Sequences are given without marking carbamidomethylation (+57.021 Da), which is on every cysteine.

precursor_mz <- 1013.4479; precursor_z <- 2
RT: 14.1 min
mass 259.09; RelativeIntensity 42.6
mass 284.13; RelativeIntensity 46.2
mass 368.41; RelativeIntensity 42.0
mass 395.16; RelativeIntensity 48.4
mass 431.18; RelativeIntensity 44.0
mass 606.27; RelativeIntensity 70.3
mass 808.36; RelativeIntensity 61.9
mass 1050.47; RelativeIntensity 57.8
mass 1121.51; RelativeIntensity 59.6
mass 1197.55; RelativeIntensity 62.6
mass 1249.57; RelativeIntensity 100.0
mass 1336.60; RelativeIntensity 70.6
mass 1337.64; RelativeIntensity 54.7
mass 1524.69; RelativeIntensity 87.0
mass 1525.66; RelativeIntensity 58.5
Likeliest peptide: EEATASTSGAANQTTGTDADK
Reliability: fairly confident
Theoretical neutral mass: 2024.8771 Da; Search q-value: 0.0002; Observed mass: 2024.881 Da; Order taken from the database: A3-T4, S6-T7, G9-A10, N12-Q13, G16-K21
Fragment annotation: b2+ (259.09), b4+ (431.18), y6+ (606.27), y8+ (808.36), y10+ (1050.47), y11+ (1121.51), y13+ (1249.57), y14+ (1336.60), y16+ (1524.69)

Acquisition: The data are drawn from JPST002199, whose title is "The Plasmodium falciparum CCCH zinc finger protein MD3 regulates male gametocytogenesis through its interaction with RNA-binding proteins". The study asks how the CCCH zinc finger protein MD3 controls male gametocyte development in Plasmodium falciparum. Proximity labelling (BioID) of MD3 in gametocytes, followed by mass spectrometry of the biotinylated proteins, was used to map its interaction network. Sample details: organism: Plasmodium falciparum. The digesting enzyme was trypsin. Spectra were acquired by HCD fragmentation.